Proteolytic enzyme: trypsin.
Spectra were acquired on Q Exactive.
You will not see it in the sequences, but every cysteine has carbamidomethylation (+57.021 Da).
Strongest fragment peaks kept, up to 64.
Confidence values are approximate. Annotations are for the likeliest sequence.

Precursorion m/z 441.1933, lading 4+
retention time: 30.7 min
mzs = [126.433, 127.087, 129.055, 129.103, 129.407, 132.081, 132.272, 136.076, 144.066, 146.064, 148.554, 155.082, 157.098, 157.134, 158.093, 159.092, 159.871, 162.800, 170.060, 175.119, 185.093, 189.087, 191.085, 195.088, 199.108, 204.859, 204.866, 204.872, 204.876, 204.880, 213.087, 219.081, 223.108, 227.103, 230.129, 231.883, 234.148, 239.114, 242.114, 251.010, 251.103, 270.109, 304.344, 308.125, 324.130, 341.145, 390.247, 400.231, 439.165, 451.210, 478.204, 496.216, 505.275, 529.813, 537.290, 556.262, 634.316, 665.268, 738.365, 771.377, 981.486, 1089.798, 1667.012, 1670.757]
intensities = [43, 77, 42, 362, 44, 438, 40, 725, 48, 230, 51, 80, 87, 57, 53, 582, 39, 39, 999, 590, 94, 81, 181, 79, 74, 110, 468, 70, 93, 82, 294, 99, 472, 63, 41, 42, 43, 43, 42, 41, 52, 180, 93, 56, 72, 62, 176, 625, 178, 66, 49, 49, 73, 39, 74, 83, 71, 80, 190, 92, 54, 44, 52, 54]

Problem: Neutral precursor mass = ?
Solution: 1760.744 Da, obtained as 4 × (m/z − 1.00728).

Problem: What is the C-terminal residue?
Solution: Arginine, written R.

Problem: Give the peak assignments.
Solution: 175.12 [y1 +R]; 390.25 [y3 +SK]; 505.28 [y4 +D]; 634.32 [y5 +E]; 771.38 [y6 +H]; 556.26 [y9++ +PEN]; 219.08 [b2 +MS]; 439.17 [b4 +YG]; 158.09 [y1-NH3]; 191.09 [a2]; 270.11 [internal-GPD]; 308.13 [internal-SYG]; 341.15 [internal-PEN]; 478.20 [internal-PENH]; 136.08 [Imm-Y]

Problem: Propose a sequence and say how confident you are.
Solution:
* MSYGPDPENHEDSKR, 99%

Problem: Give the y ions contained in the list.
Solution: y1, y3, y4, y5, y6 and y9.

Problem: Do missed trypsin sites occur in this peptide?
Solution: missed=1; after K14.

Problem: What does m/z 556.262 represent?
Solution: The ion observed at m/z 556.262 is y9++. It represents the last 9 residues (PENHEDSKR), charge 2+.

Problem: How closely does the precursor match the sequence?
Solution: Against the calculated m/z of 441.1929, the error is +1.0 ppm.